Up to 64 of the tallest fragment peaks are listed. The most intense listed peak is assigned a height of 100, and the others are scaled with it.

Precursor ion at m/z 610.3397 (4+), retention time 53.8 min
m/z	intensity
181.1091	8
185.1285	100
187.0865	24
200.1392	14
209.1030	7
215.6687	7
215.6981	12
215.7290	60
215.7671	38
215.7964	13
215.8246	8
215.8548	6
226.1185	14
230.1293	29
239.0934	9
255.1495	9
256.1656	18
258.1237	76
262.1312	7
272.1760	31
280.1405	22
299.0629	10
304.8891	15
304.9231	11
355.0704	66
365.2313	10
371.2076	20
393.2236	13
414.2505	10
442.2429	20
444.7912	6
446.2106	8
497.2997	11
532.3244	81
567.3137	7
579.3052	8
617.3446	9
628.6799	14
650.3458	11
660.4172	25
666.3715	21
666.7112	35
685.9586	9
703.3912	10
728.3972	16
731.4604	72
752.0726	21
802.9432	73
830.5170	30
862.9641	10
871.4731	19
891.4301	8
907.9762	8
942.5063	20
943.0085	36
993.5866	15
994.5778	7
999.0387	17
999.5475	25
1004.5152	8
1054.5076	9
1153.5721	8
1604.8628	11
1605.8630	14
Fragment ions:
y4: 532.3244
y5 +K: 660.4172
y6 +A: 731.4604
y7 +V: 830.5170
y8 +Y: 993.5866
y8^2+: 497.2997
y13: 1604.8628
y13^2+: 802.9432
y14^2+ +H: 871.4731
y16^2+ +AA: 942.5063
y16^3+: 628.6799
y17^2+ +I: 999.0387
y17^3+: 666.3715
y18^3+ +W: 728.3972
y19^3+ +A: 752.0726
b2 +AL: 185.1285
b3 +A: 256.1656
b4 +W: 442.2429
y10-H2O^2+: 617.3446
y14-NH3^2+: 862.9641
b12-NH3^2+: 650.3458
a4: 414.2505
int(AH-CO): 181.1091
int(AK): 200.1392
int(AH): 209.1030
int(PQ): 226.1185
int(AW-CO): 230.1293
int(AW): 258.1237
int(AAH): 280.1405
int(LAW): 371.2076
int(IAAH): 393.2236
y17^3+ isotope: 666.7112
y16^2+ isotope: 943.0085
y17^2+ isotope: 999.5475
y13 isotope: 1605.8630
Best candidate: ALAWIAAHPQKEEYVAKPLRF [99%]
Formula: C116H176N30O28; Theoretical neutral mass: 2437.3270 Da; Intensity explained: 69%; Cleavages seen: 11 of 20; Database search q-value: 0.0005; Protein match: Pupal cuticle protein Edg-78E (HERILL_LOCUS13156, A0A7R8V1D0); Position in protein: 111-131; Species: Hermetia illucens; Neutral mass: 2437.330 Da

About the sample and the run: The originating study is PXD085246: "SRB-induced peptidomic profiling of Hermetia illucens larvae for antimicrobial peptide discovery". Species sampled: Hermetia illucens. The sample: material: whole larvae; time: fifth-instar larvae, 24 h after challenge; treatment: untreated control; extract: 8 M urea lysate, ultrafiltration filtrate (peptides). These are peptides measured without any protease digest. The instrument in this experiment was Q Exactive HF-X; ions were fragmented by HCD.